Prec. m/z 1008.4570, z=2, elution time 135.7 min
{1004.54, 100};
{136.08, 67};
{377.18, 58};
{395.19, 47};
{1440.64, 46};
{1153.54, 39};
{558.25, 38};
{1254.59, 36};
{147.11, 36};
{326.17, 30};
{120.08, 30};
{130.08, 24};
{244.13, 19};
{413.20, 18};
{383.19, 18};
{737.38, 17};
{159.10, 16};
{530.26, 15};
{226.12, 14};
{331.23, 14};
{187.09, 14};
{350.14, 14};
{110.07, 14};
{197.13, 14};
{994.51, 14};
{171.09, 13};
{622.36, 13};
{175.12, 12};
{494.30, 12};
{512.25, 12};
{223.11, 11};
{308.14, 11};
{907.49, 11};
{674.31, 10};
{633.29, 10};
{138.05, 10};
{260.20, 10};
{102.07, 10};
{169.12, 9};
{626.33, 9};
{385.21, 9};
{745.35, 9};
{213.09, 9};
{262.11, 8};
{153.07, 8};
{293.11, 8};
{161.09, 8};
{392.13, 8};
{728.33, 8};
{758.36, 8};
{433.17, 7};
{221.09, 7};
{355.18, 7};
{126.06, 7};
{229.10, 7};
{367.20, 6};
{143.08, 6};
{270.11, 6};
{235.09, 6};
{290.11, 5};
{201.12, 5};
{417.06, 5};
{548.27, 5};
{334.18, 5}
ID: [-17.0265]-QITSYGETC[+45.9877]PGLDQYAIK
ID confidence: almost certain, 99%
Formula: C88H134N20O30S2 | Theoretical neutral mass: 2014.9016 Da | Precursor error: -1.1 ppm | Intensity explained: 56% | Bonds covered: 14 of 17 | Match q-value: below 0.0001
Interpreted peaks: imm(Y) (136.08) | y1 (147.11) | a2 (197.13) | internal-YG (221.09) | y2 (260.20) | b3 (326.17) | y3 (331.23) | internal-PGLD (383.19) | a4 (385.21) | b4-H2O (395.19) | b4 (413.20) | y4 (494.30) | b5-H2O (558.25) | y5 (622.36) | b6 (633.29) | internal-PGLDQY (674.31) | y6 (737.38) | y8 (907.49) | y9 (1004.54) | y10 (1153.54) | y11 (1254.59) | y13 (1440.64)

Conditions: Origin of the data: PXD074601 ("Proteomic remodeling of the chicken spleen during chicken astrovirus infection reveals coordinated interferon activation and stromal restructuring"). organism=Gallus gallus. The sample: strain: specific-pathogen-free White Leghorn; material: spleen; time: 4 days post-infection. The digestion used trypsin. Spectra from Q Exactive.